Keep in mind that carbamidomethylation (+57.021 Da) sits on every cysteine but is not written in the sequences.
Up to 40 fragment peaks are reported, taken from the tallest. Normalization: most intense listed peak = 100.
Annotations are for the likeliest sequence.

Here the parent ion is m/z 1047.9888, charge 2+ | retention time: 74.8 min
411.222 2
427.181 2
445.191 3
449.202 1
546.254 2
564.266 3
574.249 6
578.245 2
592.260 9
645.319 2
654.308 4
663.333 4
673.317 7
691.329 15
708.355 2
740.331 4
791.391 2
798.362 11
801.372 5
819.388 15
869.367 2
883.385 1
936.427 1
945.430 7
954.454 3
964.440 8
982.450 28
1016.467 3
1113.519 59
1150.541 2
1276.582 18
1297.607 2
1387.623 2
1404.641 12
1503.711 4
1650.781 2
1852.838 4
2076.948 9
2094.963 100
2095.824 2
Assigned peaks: 411.222 is y3, 654.308 is y6, 798.362 is y8, 945.430 is y9, 1016.467 is y10, 1113.519 is y11, 1276.582 is y12, 1404.641 is y13, 1503.711 is y14, 1650.781 is y15, 1852.838 is y17, 445.191 is b4, 592.260 is b5, 691.329 is b6, 819.388 is b7, 982.450 is b8, 1150.541 is b10, 1297.607 is b11, 1387.623 is y13-NH3, 427.181 is b4-H2O, 574.249 is b5-H2O, 673.317 is b6-H2O, 801.372 is b7-H2O, 964.440 is b8-H2O, 564.266 is a5, 663.333 is a6, 791.391 is a7, 954.454 is a8, 2094.963 is parent, 449.202 is int(SDFV)
Candidate: ELSDFVQYPAFGSGGEYTK, very strong, 99%
Mods: none | Chemical formula: C96H135N21O32 | Calculated monoisotopic mass: 2093.9582 Da | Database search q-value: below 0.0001 | Measured neutral mass: 2093.963 Da | Order not shown by the fragments: E1-L2, S3-D4, G12-S13, G14-E16, Y17-K19

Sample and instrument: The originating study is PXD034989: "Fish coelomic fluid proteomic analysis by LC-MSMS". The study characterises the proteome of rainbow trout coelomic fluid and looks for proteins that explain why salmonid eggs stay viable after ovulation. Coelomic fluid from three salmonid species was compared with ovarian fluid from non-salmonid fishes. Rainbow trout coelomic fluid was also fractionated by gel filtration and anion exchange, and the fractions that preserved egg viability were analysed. Protein digestion was performed with trypsin. The mass spectrometer was timsTOF Pro.